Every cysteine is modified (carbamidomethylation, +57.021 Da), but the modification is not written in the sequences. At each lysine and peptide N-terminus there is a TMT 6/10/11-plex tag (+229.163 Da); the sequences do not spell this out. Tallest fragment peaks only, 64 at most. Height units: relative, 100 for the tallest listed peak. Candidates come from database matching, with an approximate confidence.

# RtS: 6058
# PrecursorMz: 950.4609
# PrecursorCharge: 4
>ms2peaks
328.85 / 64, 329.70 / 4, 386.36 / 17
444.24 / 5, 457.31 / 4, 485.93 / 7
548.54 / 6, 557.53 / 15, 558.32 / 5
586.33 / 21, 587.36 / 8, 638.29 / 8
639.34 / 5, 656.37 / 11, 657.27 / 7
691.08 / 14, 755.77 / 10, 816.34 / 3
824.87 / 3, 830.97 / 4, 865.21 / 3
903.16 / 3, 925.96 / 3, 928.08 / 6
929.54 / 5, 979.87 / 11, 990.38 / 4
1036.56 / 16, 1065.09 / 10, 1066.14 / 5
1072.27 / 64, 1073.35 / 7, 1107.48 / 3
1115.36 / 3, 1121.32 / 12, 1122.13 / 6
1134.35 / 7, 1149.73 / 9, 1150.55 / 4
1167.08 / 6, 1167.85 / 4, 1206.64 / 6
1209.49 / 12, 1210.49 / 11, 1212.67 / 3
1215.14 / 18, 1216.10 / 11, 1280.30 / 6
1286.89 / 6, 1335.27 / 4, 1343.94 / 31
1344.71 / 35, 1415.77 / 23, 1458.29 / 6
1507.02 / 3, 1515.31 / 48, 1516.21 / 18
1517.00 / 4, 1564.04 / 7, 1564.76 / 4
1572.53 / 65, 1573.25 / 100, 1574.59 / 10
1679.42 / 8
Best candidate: AVGEPMRPLAEECCQLGLGLCDQVDDPDLRR (confidence 99%)
Modifications: only the fixed ones
Molecular formula: C154[13C]4H261N46[15N]O53S4
Calculated monoisotopic mass: 3797.8160 Da
Error: -0.4 ppm
Intensity explained: 45%
Bond coverage: 14 of 30
From protein: Importin-4 (IPO4, Q8TEX9)
Taxon: Homo sapiens
Labelled peaks: y3 444.24, y5 656.37, y5++ 328.85, y6++ 386.36, y9++ 557.53, y15++ 865.21, y27+++ 1072.27, y30+++ 1167.08, b3 457.31, b4 586.33, b7++ 485.93, b11++ 691.08, b12++ 755.77, b15++ 979.87, b18++ 1121.32, b19++ 1149.73, b22++ 1343.94, b26++ 1572.53, y5-H2O 638.29, b4 isotope 587.36

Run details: Derived from Homo sapiens. The sample: fraction: 18. Digestion enzyme: trypsin. Run on Orbitrap Fusion Lumos, fragmented with CID. Fragment tolerance: 0.5 m/z.